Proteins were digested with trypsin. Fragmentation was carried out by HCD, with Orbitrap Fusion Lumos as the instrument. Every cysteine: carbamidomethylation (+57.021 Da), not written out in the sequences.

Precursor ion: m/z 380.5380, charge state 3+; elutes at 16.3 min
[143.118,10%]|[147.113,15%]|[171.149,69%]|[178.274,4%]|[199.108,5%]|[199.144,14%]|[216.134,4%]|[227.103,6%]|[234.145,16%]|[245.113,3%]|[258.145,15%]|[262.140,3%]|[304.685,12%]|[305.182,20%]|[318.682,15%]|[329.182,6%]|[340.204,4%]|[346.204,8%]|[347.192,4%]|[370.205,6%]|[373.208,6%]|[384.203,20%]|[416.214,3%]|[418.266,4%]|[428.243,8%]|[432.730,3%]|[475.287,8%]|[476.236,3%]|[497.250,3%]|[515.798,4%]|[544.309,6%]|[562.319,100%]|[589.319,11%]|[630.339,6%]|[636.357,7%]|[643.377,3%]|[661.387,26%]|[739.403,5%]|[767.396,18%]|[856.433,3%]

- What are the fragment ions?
  147.113 is y_1, 373.208 is y_3, 262.140 is b_4²⁺, 636.357 is b_5, 318.682 is b_5²⁺, 767.396 is b_6, 384.203 is b_6²⁺, 432.730 is b_7²⁺, 497.250 is b_8²⁺, 258.145 is y_2-H2O, 739.403 is a_6

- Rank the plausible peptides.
  HQRTLMPEK (99%)

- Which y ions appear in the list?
  y1 and y3.